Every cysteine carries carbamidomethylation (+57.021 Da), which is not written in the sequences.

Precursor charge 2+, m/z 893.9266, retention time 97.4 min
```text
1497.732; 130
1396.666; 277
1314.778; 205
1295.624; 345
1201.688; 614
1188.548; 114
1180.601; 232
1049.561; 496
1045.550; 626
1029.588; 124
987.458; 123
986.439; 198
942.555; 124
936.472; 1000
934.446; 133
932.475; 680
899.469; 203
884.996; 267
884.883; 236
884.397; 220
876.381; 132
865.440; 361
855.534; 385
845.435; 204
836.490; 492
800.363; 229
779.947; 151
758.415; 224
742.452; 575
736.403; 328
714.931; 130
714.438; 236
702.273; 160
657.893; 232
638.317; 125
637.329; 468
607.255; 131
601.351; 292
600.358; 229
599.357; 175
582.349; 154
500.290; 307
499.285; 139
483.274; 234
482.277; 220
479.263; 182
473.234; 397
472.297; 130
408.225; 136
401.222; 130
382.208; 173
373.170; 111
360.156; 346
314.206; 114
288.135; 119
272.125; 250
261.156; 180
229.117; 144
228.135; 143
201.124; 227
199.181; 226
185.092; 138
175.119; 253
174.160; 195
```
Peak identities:
* 261.156 = y2
* 408.225 = y3
* 479.263 = y4
* 637.329 = y6
* 736.403 = y7
* 865.440 = y8
* 936.472 = y9
* 1049.561 = y10
* 1180.601 = y11
* 1295.624 = y12
* 1396.666 = y13
* 1497.732 = y14
* 607.255 = b6
* 272.125 = b3-H2O
* 373.170 = b4-H2O
* 360.156 = internal DMI
Likeliest peptide: STTTTDMIAEVGTAFNK
Match probability: 99%
Mods: none; Calculated monoisotopic mass: 1785.8455 Da; Mass error: -3.8 ppm; Bonds covered: 12 of 16; Species: Cricetulus griseus; Neutral mass: 1785.839 Da

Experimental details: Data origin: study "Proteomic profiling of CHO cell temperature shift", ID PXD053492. Sample: Cricetulus griseus. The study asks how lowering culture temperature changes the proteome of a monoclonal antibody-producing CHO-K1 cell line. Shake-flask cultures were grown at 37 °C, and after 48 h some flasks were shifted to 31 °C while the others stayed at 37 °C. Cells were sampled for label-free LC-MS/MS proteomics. Recorded for this sample: strain: CHO-K1 (monoclonal antibody producing); material: cells; medium: SFM-II; treatment: temperature shift to 31 °C. Protease used: trypsin. Fragment spectra were generated by HCD and measured on Orbitrap Eclipse.